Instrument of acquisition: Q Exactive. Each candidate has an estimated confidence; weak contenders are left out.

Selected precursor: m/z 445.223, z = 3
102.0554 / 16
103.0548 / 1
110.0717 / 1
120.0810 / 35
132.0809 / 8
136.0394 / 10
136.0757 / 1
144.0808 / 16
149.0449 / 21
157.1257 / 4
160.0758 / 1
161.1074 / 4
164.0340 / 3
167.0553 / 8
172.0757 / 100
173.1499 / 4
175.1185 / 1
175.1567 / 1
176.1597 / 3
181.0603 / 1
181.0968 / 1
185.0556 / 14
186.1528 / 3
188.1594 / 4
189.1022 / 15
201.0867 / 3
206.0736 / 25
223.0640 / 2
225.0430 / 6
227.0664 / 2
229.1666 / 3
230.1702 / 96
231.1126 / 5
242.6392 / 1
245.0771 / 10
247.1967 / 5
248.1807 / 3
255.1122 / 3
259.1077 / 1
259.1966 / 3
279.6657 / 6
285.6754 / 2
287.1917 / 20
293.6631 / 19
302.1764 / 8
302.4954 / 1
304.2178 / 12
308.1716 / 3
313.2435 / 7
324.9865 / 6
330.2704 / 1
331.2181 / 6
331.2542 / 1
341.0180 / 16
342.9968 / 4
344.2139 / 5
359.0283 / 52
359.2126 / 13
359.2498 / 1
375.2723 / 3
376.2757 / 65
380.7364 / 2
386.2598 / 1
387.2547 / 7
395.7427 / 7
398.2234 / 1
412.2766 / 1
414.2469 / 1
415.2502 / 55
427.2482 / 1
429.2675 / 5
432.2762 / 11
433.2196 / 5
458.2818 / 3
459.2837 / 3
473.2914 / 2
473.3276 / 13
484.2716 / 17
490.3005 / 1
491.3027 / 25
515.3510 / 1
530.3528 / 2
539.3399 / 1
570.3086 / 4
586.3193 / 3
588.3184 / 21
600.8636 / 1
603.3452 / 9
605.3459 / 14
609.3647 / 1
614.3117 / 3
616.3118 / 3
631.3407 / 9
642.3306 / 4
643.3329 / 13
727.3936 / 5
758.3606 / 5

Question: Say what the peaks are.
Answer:
ion	m/z
imm(F)	120.08
tag ion	230.17
a_1	259.20
b_1	287.19
y_1-NH3	359.25
y_1	376.28
a_2	387.25
b_2-NH3	398.22
b_2	415.25
y_2-H2O	473.29
b_3-H3PO4	484.27
y_2	491.30
y_3-NH3	588.32
y_3	605.35
b_4-H3PO4	631.34

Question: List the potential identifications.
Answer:
1) (+229.16)-GQS(+79.97)FNDK(+229.16) (0.99)

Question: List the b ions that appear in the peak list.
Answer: b1 and b2.

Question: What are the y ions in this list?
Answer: y1, y2 and y3.